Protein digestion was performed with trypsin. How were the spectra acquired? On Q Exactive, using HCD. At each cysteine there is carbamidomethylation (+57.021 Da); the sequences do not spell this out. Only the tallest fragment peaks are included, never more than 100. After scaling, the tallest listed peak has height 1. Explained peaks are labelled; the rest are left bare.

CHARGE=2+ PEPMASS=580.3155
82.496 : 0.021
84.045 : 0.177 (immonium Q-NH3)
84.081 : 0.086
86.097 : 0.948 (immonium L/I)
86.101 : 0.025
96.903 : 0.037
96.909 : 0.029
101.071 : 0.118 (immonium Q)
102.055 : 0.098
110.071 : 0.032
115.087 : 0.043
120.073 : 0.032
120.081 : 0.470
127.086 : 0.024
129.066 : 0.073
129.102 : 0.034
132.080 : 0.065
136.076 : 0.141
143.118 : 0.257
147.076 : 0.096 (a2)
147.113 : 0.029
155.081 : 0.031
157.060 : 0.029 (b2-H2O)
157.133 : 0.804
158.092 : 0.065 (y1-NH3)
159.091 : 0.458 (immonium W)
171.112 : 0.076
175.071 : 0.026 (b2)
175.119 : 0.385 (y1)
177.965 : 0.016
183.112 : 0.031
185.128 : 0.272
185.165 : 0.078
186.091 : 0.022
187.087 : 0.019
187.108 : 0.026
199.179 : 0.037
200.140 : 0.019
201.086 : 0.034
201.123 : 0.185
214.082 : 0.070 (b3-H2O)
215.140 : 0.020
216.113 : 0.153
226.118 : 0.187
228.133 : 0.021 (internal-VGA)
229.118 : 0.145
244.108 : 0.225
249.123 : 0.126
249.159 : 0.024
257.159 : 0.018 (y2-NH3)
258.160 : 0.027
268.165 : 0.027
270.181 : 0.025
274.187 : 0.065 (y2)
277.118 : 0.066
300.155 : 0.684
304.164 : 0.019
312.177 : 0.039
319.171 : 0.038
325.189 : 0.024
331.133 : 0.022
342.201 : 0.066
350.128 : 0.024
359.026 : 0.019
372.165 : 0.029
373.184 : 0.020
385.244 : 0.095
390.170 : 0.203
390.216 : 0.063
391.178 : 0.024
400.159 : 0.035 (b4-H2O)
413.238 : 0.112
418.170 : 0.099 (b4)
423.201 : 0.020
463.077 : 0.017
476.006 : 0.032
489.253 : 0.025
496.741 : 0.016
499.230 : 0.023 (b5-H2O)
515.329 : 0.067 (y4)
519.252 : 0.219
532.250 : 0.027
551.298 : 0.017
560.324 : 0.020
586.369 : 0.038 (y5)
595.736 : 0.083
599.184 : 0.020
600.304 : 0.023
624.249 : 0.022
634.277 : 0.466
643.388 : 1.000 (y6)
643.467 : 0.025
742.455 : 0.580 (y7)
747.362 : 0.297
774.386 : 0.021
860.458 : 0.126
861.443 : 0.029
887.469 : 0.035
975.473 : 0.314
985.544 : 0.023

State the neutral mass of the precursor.
Applying (m/z − 1.00728) × 2 yields 1158.616 Da.

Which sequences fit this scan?
  SSGWVGAQLVR (firm, 99%)
Probable second peptide in the scan: AIDLIDEAGSR, charge 2, m/z 580.30; its peaks: b2 (185.128), b3 (300.155), y3 (319.171), b4 (413.238), y5 (519.252), y6 (634.277), y7 (747.362), y9 (975.473)